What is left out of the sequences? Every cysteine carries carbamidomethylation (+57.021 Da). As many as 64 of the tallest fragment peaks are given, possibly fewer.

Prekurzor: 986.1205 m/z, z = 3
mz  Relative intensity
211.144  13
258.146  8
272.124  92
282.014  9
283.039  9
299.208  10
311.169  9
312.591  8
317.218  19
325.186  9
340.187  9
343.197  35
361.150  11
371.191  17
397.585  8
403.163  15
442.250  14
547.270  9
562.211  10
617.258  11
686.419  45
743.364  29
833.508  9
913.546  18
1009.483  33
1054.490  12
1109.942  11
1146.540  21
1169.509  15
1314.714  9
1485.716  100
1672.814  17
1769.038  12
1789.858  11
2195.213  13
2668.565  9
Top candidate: VGDVMDTEFSGFSVPLEHSFEVDDVAK 90%
Mods: none
Molecular formula: C131H194N30O46S
Theoretical neutral mass: 2955.3484 Da
Precursor error: -3.0 ppm
Intensity explained: 60%
Bonds covered: 8 of 26
Organism: Sparus aurata
Residues whose order the peaks leave open: V1-D3, M5-D6, T7-V14, P15-E17, S19-V22, V25-K27
Identified fragments: 211.144 -> internal PL | 272.124 -> b3 | 299.208 -> y3-H2O | 317.218 -> y3 | 340.187 -> internal PLE | 343.197 -> a4 | 371.191 -> b4 | 403.163 -> internal GDVM | 547.270 -> y5 | 617.258 -> b6 | 743.364 -> y13(2+) | 1009.483 -> y9 | 1146.540 -> y10 | 1485.716 -> y13

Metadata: Sample origin: Sparus aurata. Experimental condition: material: liver; trial: net handling; time: 45 days. Digestion protease: trypsin. Run on Q Exactive.